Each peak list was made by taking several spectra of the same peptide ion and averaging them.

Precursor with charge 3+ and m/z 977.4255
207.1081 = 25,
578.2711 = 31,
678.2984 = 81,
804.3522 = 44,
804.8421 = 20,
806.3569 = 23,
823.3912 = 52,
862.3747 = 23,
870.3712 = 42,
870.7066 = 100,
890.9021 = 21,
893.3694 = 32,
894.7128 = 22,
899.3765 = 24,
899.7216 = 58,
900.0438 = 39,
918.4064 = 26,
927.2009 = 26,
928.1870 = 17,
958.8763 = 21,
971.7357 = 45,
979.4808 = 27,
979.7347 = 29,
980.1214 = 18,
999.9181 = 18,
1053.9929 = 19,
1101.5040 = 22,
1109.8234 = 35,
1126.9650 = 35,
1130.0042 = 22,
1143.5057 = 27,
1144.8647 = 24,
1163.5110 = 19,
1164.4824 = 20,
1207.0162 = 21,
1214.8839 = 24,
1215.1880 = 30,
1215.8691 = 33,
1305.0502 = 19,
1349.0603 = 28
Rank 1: YASPTSAGAEC[Carbamidomethyl]IDPDC[Carbamidomethyl]SWVEHWVHR, low
Peak labels:
m/z 870.71: y22³⁺ iso1
m/z 678.30: b7
m/z 899.72: y23³⁺ iso1
m/z 971.74: prec-NH3³⁺
m/z 804.35: y12²⁺
m/z 870.37: y22³⁺
m/z 900.04: y23³⁺ iso2
m/z 1126.97: y18²⁺
m/z 918.41: y14²⁺
m/z 207.11: a2
m/z 899.38: y23³⁺
m/z 806.36: b9
m/z 804.84: y12²⁺ iso1
m/z 1305.05: y22²⁺

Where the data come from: The sample under study is from Zea mays. Fragmented using CID.